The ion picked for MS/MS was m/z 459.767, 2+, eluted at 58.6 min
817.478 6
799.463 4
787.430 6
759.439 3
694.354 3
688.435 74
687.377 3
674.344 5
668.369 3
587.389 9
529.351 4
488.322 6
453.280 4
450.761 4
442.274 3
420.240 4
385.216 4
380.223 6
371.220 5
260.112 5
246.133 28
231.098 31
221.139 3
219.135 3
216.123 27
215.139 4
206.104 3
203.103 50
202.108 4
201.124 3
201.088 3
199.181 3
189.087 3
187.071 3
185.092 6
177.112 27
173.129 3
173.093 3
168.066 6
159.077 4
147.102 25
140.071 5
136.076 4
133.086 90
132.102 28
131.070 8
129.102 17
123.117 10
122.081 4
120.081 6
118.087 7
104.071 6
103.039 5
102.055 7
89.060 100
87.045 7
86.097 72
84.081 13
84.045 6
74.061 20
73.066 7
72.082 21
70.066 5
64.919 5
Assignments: 132.102 is y1 +L, 488.322 is y4 +RSI, 587.389 is y5 +V, 688.435 is y6 +T, 817.478 is y7 +E, 231.098 is b2 +TE, 674.344 is b6, 787.430 is b7 +I, 799.463 is y7-H2O, 385.216 is b7-H2O++, 74.061 is a1, 203.103 is a2, 759.439 is a7, 450.761 is precursor-H2O++, 72.082 is imm V, 84.045 is imm E-H2O, 86.097 is imm L/I, 102.055 is imm E
Leading candidate: TETVRSIL
Confidence: secure
Calculated monoisotopic mass: 917.5182 Da
Explained intensity: 42%
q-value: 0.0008
Protein's organism: Homo sapiens
Precursor neutral mass: 917.519 Da

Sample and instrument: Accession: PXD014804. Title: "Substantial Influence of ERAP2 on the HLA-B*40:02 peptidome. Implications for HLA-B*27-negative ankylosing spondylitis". The sample was prepared from Homo sapiens. Experimental condition: strain: HMy2.C1R transfected with HLA-B*40:02; material: B lymphoblastoid cells; extract: HLA class I-bound peptides (W6/32 immunoaffinity, acid elution). The peptides were analyzed without enzymatic digestion. Mass spectrometer: Q Exactive. Fragmentation method: HCD.